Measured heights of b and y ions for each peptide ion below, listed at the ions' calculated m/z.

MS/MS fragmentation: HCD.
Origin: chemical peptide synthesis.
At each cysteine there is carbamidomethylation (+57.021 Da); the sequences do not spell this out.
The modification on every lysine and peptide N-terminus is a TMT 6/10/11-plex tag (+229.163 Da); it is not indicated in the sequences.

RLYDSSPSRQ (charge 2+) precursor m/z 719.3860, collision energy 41
147.076 17 y1+
303.178 5 y2+
386.271 28 b1+
476.258 10 b6++
487.262 12 y4+
499.355 5 b2+
568.301 7 b8++
574.294 7 y5+
646.351 28 b9++
661.326 100 y6+
776.353 10 y7+
777.446 97 b4+
939.417 12 y8+
951.510 10 b6+
1052.501 30 y9+
1135.594 19 b8+

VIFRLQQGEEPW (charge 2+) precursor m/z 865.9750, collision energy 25
205.097 6 y1+
302.150 64 y2+
329.239 13 b1+
431.193 3 y3+
442.323 6 b2+
493.821 3 b6++
557.850 6 b7++
586.361 3 b8++
589.391 3 b3+
650.882 22 b9++
715.404 100 b10++
745.315 3 y6+
745.492 2 b4+
763.930 20 b11++
873.374 2 y7+
986.635 6 b6+
1114.693 4 b7+
1289.627 5 y10+
1300.757 10 b9+
1402.711 12 y11+
1429.800 41 b10+

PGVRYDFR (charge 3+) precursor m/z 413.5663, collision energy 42
175.119 32 y1+
320.211 11 b4++
322.187 100 y2+
384.244 39 b2+
401.742 1 b5++
437.214 5 y3+
456.738 2 y7++
459.256 18 b6++
483.313 8 b3+
600.278 5 y4+

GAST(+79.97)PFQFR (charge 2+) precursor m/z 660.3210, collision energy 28
175.119 14 y1+
287.192 4 b1+
322.187 10 y2+
358.229 8 b2+
445.261 4 b3+
450.246 7 y3+
626.275 11 b4+
694.367 100 y5+
870.396 2 b6+
998.455 3 b7+
1145.523 1 b8+

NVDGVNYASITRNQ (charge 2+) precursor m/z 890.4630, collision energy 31
147.076 4 y1+
261.119 5 y2+
344.213 31 b1+
443.282 25 b2+
518.268 6 y4+
558.308 100 b3+
615.330 5 b4+
714.398 7 b5+
760.407 4 b12++
817.428 11 b13++
828.441 7 b6+
991.505 5 b7+
1062.542 4 b8+
1066.528 6 y9+
1149.574 4 b9+
1222.617 62 y11+
1337.644 18 y12+

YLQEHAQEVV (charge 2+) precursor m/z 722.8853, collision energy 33
217.155 1 y2+
393.234 2 b1+
450.742 36 b5++
474.256 1 y4+
486.261 30 b6++
506.318 3 b2+
550.290 48 b7++
614.812 100 b8++
634.376 5 b3+
664.346 26 b9++
682.352 1 y6+
763.419 17 b4+
900.478 11 b5+
971.515 7 b6+